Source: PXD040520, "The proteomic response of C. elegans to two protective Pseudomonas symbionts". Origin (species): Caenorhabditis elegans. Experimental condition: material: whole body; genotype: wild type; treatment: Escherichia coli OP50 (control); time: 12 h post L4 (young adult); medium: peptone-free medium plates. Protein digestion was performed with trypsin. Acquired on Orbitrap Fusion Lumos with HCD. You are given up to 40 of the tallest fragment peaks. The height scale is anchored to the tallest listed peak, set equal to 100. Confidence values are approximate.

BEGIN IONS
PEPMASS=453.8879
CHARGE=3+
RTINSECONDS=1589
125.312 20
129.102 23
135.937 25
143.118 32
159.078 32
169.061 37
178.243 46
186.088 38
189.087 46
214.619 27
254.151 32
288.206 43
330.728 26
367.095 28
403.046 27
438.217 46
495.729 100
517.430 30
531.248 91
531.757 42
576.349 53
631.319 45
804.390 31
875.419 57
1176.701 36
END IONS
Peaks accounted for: y1-H2O (129.102) | b2-NH3 (169.061) | b2 (186.088) | y7++ (438.217) | y8++ (495.729) | y9++ (531.248) | y6 (804.390) | y7 (875.419)
Assignment: ANLADAEERNEK (0.90)
Modifications: none | Elemental formula: C54H90N18O23 | Calculated mass: 1358.6426 Da | Precursor mass error: -0.6 ppm | Cleavages seen: 5 of 11 | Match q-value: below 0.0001 | Organism: Caenorhabditis elegans | Precursor neutral mass: 1358.642 Da